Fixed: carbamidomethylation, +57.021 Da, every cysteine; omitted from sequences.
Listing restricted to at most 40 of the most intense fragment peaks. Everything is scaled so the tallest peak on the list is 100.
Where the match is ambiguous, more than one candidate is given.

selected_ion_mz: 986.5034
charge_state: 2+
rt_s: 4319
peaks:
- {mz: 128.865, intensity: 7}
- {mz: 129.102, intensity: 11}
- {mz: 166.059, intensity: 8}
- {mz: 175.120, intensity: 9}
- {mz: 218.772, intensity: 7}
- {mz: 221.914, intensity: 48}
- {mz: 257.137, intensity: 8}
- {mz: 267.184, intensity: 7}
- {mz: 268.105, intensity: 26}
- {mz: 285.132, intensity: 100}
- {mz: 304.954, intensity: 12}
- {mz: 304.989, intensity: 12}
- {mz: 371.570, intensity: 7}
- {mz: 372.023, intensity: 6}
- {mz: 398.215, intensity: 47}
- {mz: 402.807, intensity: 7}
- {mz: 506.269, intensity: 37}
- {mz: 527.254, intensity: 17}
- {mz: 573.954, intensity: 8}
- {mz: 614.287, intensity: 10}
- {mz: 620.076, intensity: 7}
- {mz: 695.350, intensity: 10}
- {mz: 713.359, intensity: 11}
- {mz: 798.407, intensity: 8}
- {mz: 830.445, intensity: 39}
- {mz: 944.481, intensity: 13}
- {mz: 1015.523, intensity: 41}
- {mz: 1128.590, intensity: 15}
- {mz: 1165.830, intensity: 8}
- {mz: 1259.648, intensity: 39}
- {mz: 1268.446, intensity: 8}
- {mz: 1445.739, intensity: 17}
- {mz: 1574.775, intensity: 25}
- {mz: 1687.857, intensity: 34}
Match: FHLESVMIANPNIPAYR 99%
Calculated monoisotopic mass: 1971.0037 Da
Matched intensity: 71%
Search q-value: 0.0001
Source protein: 2-(3-amino-3-carboxypropyl)histidine synthase subunit 1 (Dph1, Q5NCQ5)
Neutral mass: 1970.992 Da
Order taken from the database: F1-H2, P11-I13, P14-Y16
Annotation: 175.12 is y1; 506.27 is y4; 830.45 is y7; 944.48 is y8; 1015.52 is y9; 1128.59 is y10; 1259.65 is y11; 1445.74 is y13; 1574.78 is y14; 1687.86 is y15; 285.13 is b2; 398.22 is b3; 527.25 is b4; 614.29 is b5; 713.36 is b6; 695.35 is b6-H2O; 257.14 is a2

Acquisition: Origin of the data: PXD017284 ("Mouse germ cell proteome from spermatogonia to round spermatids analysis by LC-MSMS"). Organism of origin: Mus musculus. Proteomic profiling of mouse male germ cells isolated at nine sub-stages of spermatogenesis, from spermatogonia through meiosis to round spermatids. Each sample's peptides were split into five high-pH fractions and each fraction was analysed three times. Proteins were cut into peptides with trypsin. The measurements used Q Exactive HF as the mass spectrometer and HCD for fragmentation.